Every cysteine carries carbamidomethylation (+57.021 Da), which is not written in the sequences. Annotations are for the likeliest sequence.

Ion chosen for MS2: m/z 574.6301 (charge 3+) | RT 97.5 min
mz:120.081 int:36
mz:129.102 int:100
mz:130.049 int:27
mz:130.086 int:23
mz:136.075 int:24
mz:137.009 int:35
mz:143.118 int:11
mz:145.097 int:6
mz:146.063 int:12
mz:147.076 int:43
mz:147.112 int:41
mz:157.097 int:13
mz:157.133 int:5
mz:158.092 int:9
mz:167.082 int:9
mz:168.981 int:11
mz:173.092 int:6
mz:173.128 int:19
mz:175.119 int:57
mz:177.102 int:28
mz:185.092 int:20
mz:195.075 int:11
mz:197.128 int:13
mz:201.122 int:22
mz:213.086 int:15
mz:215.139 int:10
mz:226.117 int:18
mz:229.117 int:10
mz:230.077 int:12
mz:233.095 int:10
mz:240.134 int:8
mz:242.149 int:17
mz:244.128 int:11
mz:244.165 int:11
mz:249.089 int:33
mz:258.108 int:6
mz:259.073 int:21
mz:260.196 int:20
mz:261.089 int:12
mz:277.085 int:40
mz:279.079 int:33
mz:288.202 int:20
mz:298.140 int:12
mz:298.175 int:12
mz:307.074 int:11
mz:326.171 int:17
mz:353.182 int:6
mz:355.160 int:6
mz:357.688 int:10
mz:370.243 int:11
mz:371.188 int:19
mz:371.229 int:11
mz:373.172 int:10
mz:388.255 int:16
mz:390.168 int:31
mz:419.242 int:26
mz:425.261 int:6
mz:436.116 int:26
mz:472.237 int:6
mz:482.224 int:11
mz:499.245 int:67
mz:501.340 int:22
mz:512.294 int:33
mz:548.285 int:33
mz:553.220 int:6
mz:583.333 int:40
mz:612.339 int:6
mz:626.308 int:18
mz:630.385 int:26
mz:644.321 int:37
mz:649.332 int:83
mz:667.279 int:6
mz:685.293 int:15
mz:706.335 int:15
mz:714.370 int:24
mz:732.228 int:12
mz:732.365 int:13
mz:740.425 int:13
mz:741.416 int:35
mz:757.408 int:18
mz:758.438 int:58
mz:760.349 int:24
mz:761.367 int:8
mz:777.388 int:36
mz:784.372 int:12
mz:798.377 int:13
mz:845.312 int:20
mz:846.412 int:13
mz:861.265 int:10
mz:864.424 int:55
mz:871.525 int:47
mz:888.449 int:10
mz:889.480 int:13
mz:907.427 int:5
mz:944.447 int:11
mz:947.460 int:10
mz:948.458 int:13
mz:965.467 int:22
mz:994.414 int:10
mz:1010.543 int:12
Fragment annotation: 158.092 = y1-NH3, 175.119 = y1, 226.117 = b2-H2O, 244.128 = b2, 288.202 = y2, 355.160 = b3-H2O, 373.172 = b3, 419.242 = y3, 472.237 = b4, 548.285 = y4, 626.308 = b6-H2O, 644.321 = b6, 649.332 = y5, 757.408 = b7, 777.388 = y6, 846.412 = y7-H2O, 864.424 = y7, 947.460 = y8-H2O, 965.467 = y8
Candidate: DKEVTALTSQTEMLR
Reliability: 99%
Formula: C71H124N20O27S
Precursor mass error: +1.1 ppm
Intensity explained: 24%
Bonds covered: 12 of 14
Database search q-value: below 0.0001
Looks chimeric with: M[+15.9949]ELQEIQLK (2+), giving 147.112 = y1, 260.196 = y2, 277.085 = b2, 388.255 = y3, 390.168 = b3, 501.340 = y4, 630.385 = y5, 758.438 = y6, 760.349 = b6, 871.525 = y7

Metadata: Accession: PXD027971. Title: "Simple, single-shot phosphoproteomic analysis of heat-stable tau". The study covers Macaca mulatta and Rattus norvegicus. Proteins were subjected to digestion with trypsin. These spectra were measured on Q Exactive.